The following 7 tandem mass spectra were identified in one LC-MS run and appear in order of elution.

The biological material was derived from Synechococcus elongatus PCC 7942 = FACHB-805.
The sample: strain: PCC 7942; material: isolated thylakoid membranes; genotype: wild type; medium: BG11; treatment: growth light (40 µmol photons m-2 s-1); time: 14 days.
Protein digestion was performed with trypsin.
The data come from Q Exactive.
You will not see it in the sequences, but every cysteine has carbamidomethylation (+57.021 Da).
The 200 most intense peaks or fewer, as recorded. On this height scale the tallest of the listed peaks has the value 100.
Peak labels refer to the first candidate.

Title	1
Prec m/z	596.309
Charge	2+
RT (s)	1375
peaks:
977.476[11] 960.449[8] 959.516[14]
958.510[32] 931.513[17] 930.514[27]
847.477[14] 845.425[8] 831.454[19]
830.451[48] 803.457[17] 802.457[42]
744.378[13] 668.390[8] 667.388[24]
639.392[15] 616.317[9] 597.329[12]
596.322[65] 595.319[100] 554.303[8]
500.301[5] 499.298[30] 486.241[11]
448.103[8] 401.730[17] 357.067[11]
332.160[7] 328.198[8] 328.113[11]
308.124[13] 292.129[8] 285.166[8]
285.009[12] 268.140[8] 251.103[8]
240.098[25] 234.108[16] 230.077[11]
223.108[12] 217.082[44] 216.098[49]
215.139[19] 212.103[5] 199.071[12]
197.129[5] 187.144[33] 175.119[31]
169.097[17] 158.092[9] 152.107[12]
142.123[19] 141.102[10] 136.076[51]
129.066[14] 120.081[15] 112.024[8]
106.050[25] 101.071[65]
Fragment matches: 101.07 Imm-Q; 136.08 Imm-Y; 216.10 y2-H2O; 830.45 b7; 217.08 y2-NH3; 802.46 a7; 187.14 a2; 958.51 b8; 499.30 b4; 930.51 a8; 106.05 y1; 667.39 b6; 215.14 b2; 831.45 b7 isotope; 169.10 PA internal; 931.51 a8 isotope; 803.46 a7 isotope; 234.11 y2; 639.39 a6; 959.52 b8 isotope; 977.48 y8; 141.10 PA-CO internal; 292.13 YQ internal; 668.39 b6 isotope; 285.17 QR internal; 960.45 y8-NH3; 332.16 PAY internal; 500.30 b4 isotope; 197.13 b2-H2O
What it could be:
1. LTQRPAYQQS 0.99

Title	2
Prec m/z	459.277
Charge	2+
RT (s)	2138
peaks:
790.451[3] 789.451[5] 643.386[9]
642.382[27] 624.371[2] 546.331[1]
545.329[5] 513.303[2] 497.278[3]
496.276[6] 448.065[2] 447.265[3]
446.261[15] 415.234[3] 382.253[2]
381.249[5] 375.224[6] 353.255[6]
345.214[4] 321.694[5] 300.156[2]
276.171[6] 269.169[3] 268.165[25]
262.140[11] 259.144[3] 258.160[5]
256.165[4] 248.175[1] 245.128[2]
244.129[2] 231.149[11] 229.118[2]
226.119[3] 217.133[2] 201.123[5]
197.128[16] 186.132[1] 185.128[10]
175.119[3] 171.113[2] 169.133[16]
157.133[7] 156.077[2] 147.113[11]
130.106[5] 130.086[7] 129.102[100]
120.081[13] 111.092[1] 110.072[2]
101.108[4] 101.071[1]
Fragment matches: 129.10 y1-H2O; 642.38 y6; 268.17 PVA internal; 446.26 y4; 120.08 Imm-F; 262.14 y2; 147.11 y1; 643.39 y6 isotope; 130.09 y1-NH3; 375.22 y3; 496.28 PVALD internal; 276.17 b2; 258.16 b2-H2O; 381.25 PVAL internal; 321.69 y6²⁺; 130.11 y1-H2O isotope; 789.45 y7; 545.33 y5; 101.11 a1; 415.23 FPVA internal; 259.14 b2-NH3; 269.17 PVA internal isotope; 447.27 y4 isotope; 790.45 y7 isotope; 497.28 PVALD internal isotope; 244.13 y2-H2O; 624.37 y6-H2O; 300.16 ALD internal; 382.25 PVAL internal isotope; 546.33 y5 isotope; 248.18 a2
What it could be:
1. KFPVALDK 0.99

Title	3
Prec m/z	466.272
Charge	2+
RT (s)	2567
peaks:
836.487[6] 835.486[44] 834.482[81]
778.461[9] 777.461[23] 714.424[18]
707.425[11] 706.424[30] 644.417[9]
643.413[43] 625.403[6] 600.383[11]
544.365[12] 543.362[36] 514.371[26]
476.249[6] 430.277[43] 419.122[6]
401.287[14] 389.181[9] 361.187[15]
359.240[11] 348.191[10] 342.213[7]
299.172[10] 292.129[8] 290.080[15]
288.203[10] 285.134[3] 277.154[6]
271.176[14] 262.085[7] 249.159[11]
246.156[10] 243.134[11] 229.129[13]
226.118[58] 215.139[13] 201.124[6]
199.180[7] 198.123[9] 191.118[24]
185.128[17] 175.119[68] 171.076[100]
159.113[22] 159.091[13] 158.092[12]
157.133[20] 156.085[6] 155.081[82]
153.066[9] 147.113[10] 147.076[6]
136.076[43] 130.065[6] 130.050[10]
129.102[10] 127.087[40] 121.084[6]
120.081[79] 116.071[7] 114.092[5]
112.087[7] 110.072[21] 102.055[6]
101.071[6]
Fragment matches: 155.08 b2; 834.48 y8; 175.12 y1; 226.12 b3; 835.49 y8 isotope; 136.08 Imm-Y; 430.28 y4; 127.09 a2; 543.36 y5; 706.42 y6; 777.46 y7; 157.13 LA-CO internal; 185.13 LA internal; 361.19 a4; 229.13 y2-NH3; 544.37 y5 isotope; 158.09 y1-NH3; 359.24 y3; 249.16 YL-CO internal; 707.43 y6 isotope; 348.19 AYL internal; 246.16 y2; 778.46 y7 isotope; 389.18 b4; 198.12 a3; 292.13 GAY internal; 112.09 Imm-R-NH3; 342.21 y3-NH3; 836.49 y8 2nd isotope; 156.09 b2 isotope; 277.15 YL internal
What it could be:
1. PGAYLALAR 0.99

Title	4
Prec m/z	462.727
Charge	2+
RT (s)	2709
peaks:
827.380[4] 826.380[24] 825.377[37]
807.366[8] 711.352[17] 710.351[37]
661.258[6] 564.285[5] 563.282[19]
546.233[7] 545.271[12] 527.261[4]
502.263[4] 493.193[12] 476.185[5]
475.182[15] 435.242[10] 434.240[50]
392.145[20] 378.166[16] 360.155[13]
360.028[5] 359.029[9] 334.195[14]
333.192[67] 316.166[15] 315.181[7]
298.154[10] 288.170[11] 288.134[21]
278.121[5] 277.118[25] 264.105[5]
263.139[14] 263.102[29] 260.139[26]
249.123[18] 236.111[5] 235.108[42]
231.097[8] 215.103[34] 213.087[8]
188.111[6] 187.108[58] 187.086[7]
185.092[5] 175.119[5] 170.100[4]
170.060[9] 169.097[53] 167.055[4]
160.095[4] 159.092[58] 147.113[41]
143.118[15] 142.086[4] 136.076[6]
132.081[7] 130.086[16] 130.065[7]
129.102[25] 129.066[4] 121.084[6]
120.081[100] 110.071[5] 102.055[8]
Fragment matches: 120.08 Imm-F; 333.19 y2; 159.09 Imm-W; 187.11 a2; 434.24 y3; 235.11 DF-CO internal; 147.11 y1; 710.35 y5; 825.38 y6; 215.10 b2; 263.10 DF internal; 260.14 TW-CO internal; 129.10 y1-H2O; 277.12 FE internal; 826.38 y6 isotope; 288.13 TW internal; 392.15 DFE internal; 563.28 y4; 249.12 FE-CO internal; 711.35 y5 isotope; 378.17 FET internal; 130.09 y1-NH3; 316.17 y2-NH3; 334.20 y2 isotope; 360.16 FET-H2O internal; 493.19 DFET internal; 545.27 y4-H2O; 435.24 y3 isotope; 213.09 ET-H2O internal; 807.37 y6-H2O; 231.10 ET internal; 102.06 Imm-E; 315.18 y2-H2O; 188.11 a2 isotope; 121.08 Imm-F isotope; 564.29 y4 isotope; 264.11 DF internal isotope; 236.11 DF-CO internal isotope; 278.12 FE internal isotope; 827.38 y6 2nd isotope; 160.10 Imm-W isotope
What it could be:
1. VDFETWK 0.99

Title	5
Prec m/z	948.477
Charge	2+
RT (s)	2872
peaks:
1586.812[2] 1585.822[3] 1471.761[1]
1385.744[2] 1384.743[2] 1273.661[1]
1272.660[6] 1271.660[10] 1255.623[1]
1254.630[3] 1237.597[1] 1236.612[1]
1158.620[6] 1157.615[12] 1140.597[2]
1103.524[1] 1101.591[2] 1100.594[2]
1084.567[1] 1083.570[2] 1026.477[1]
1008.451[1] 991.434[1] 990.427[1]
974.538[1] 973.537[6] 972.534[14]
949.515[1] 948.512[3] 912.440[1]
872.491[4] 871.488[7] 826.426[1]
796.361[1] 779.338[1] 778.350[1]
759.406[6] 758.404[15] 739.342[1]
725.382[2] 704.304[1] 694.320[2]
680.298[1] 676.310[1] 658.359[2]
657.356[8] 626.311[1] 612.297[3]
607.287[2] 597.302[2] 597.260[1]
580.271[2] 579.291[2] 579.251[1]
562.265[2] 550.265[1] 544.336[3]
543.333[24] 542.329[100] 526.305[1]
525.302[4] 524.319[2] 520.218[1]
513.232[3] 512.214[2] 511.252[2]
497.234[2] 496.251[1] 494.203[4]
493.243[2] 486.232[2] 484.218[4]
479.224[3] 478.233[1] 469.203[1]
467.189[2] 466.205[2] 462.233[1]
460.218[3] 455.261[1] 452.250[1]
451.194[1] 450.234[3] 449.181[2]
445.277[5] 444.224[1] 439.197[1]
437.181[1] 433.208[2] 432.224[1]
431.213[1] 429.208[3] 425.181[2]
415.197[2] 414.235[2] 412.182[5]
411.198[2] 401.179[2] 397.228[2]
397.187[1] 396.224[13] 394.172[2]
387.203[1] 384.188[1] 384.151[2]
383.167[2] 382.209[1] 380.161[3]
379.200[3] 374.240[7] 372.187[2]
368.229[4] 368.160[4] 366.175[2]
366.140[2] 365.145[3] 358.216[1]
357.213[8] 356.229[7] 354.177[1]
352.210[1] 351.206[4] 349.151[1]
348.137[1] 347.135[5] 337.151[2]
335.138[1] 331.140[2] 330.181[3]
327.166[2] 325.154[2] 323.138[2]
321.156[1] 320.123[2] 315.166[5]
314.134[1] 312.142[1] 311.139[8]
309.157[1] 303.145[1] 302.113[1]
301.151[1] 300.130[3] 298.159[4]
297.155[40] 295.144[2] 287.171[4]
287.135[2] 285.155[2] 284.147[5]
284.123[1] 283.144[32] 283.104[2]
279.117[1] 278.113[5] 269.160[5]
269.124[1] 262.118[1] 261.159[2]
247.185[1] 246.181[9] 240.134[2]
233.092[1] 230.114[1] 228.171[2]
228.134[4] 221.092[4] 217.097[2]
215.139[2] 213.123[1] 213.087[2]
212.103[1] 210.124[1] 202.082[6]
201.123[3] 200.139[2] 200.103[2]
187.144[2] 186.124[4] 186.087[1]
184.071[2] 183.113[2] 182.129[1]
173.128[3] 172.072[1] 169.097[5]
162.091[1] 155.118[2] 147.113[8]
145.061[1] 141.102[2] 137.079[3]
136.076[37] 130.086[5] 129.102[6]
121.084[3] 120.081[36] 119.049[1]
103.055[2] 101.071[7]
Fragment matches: 542.33 y5; 297.16 PAQ internal; 136.08 Imm-Y; 120.08 Imm-F; 283.14 a2; 543.33 y5 isotope; 758.40 y7; 972.53 y9; 396.22 PAQV internal; 1157.62 y11; 1271.66 y12; 246.18 y2; 657.36 y6; 311.14 b2; 147.11 y1; 357.21 y3-NH3; 871.49 y8; 374.24 y3; 101.07 Imm-Q; 356.23 y3-H2O; 759.41 y7 isotope; 973.54 y9 isotope; 1158.62 y11 isotope; 1272.66 y12 isotope; 202.08 GGS internal; 129.10 y1-H2O; 412.18 DPAQ internal; 284.15 a2 isotope; 130.09 y1-NH3; 169.10 PA internal; 445.28 y4; 315.17 SLN internal; 278.11 YGG internal; 494.20 b5-H2O; 298.16 PAQ internal isotope; 872.49 y8 isotope; 228.13 LN internal; 484.22 a5; 525.30 y5-NH3; 368.16 b3; 221.09 YG internal; 300.13 NGQ internal; 173.13 SL-CO internal; 365.15 YGGS internal; 201.12 SL internal; 544.34 y5 2nd isotope; 121.08 Imm-F isotope; 1585.82 y16; 137.08 Imm-Y isotope; 1254.63 y12-NH3; 607.29 b6-H2O; 658.36 y6 isotope; 397.23 PAQV internal isotope; 1140.60 y11-NH3; 1384.74 y13; 425.18 b4; 141.10 PA-CO internal; 200.14 LN-CO internal; 1385.74 y13 isotope; 1083.57 y10-NH3; 184.07 GGS-H2O internal; 512.21 b5; 1100.59 y10; 287.14 GQT internal; 187.14 TI-CO internal; 200.10 AQ internal; 215.14 TI internal; 1586.81 y16 isotope; 228.17 y2-H2O; 401.18 NGQT internal; 213.09 DP internal; 183.11 SL-H2O internal; 1101.59 y10 isotope; 285.16 LNG internal; 372.19 GSLN internal; 145.06 GS internal; 1255.62 y12-NH3 isotope; 431.21 TITD internal; 796.36 b8; 1273.66 y12 2nd isotope; 284.12 DPA internal; 212.10 QT-H2O internal; 172.07 NG internal; 269.12 GQT-H2O internal; 230.11 QT internal; 1084.57 y10-NH3 isotope; 739.34 b7; 974.54 y9 2nd isotope; 1471.76 y14; 779.34 b8-NH3; 186.09 GQ internal; 247.19 y2 isotope; 358.22 y3-NH3 isotope; 397.19 a4; 279.12 YGG internal isotope; 778.35 b8-H2O; 526.31 y5-NH3 isotope; 314.13 TDP internal; 312.14 b2 isotope
What it could be:
1. FYGGSLNGQTITDPAQVK 0.99

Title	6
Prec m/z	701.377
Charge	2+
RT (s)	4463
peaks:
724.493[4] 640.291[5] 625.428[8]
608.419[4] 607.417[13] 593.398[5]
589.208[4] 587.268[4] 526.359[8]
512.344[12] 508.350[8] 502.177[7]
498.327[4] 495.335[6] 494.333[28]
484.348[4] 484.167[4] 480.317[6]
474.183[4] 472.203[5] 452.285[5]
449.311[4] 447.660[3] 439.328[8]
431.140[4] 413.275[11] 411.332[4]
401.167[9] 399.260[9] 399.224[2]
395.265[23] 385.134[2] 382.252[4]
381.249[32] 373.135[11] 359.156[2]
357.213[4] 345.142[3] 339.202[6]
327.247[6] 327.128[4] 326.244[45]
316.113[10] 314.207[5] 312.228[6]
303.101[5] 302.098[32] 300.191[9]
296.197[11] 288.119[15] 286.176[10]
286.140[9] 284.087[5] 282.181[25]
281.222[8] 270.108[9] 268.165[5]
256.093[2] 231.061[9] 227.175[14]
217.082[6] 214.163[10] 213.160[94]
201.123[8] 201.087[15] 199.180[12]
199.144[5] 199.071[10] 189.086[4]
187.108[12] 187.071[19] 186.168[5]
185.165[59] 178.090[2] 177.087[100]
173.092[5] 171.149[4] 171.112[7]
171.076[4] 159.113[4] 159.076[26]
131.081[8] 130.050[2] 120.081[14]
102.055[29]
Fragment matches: 177.09 y2; 213.16 b2; 185.17 a2; 326.24 b3; 302.10 ADD internal; 102.06 Imm-E; 159.08 y2-H2O; 282.18 LSV-H2O internal; 187.07 AD internal; 288.12 y3-H2O; 201.09 AE internal; 227.18 LL internal; 607.42 b6-H2O; 187.11 SV internal; 199.18 LL-CO internal; 413.28 VLLS internal; 373.14 ADDA internal; 296.20 LLS-H2O internal; 316.11 DAE internal; 286.18 SVV internal; 199.07 ES-H2O internal; 214.16 b2 isotope; 286.14 VAD internal; 401.17 VADD internal; 300.19 LSV internal; 399.26 LSVV internal; 231.06 DD internal; 526.36 b5; 439.33 b4; 508.35 b5-H2O; 201.12 LS internal; 625.43 b6; 171.11 VA internal; 327.25 b3 isotope; 217.08 ES internal; 186.17 a2 isotope; 303.10 ADD internal isotope; 199.14 VV internal; 314.21 LLS internal; 268.17 SVV-H2O internal; 173.09 AE-CO internal; 608.42 b6-H2O isotope; 431.14 DDAE internal; 474.18 y5-H2O; 589.21 y6-H2O; 724.49 b7; 411.33 a4; 171.15 VV-CO internal; 159.11 SV-CO internal; 357.21 SVVA internal; 189.09 ES-CO internal; 178.09 y2 isotope; 359.16 y4-H2O
What it could be:
1. LVLLSVVADDAESA 0.99

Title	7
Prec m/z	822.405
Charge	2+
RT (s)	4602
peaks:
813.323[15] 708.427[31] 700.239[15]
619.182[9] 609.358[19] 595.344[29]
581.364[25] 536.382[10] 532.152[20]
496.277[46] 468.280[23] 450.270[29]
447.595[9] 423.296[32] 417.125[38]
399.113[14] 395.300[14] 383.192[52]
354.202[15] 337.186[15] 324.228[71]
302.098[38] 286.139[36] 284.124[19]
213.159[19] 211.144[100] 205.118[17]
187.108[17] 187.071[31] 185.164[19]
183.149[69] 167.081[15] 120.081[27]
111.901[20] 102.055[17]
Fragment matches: 324.23 LPL internal; 383.19 b4; 496.28 b5; 417.13 DDGE internal; 302.10 DGE internal; 286.14 b3; 423.30 PLIV internal; 708.43 b7; 581.36 a6; 468.28 a5; 609.36 b6; 187.11 y2-H2O; 205.12 y2; 102.06 Imm-E; 536.38 PLIVI internal
What it could be:
1. GDLPLIVIDDGEDSVS 0.90